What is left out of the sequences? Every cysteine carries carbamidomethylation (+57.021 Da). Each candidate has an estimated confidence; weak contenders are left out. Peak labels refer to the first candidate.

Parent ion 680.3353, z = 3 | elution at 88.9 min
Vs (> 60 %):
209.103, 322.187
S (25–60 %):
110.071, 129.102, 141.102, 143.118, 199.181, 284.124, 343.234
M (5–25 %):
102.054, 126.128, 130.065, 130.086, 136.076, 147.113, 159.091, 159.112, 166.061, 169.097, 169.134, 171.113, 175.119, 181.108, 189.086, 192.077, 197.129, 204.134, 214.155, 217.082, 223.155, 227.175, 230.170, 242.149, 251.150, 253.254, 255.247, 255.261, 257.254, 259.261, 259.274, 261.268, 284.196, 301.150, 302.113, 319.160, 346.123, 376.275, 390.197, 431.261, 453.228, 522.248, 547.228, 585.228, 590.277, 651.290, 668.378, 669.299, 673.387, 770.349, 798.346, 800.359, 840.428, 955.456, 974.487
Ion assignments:
209.10 b2
322.19 b3
129.10 y1-H2O
284.12 internal PAD
343.23 y3
110.07 immonium H
798.35 b7
159.09 immonium W
102.05 immonium E
181.11 a2
147.11 y1
669.30 b6
522.25 b5-H2O
453.23 b4
585.23 internal PADWD
130.09 y1-NH3
651.29 b6-H2O
346.12 internal SEE
974.49 y8
673.39 y6
770.35 a7
Proposed sequence: AHLMSEEVPADWDSKPVK (prob. 0.99)
Mods: none; Elemental formula: C90H139N23O29S; Error: +0.5 ppm; Explained intensity: 46%; Bond coverage: 9 of 17; Precursor neutral mass: 2037.984 Da

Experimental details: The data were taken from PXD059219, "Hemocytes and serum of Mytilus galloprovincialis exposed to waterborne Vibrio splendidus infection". Organism of origin: Mytilus galloprovincialis. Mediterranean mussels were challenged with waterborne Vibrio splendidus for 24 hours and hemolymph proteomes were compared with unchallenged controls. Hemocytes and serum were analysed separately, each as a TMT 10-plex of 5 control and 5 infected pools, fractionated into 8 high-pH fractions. Experimental condition: run type: fraction series; material: hemocytes; tmt mix: 5 control and 5 Vibrio splendidus infected pools; fraction: high pH fraction 1. Enzyme used for proteolysis: trypsin. Acquisition was done on LTQ Orbitrap Elite.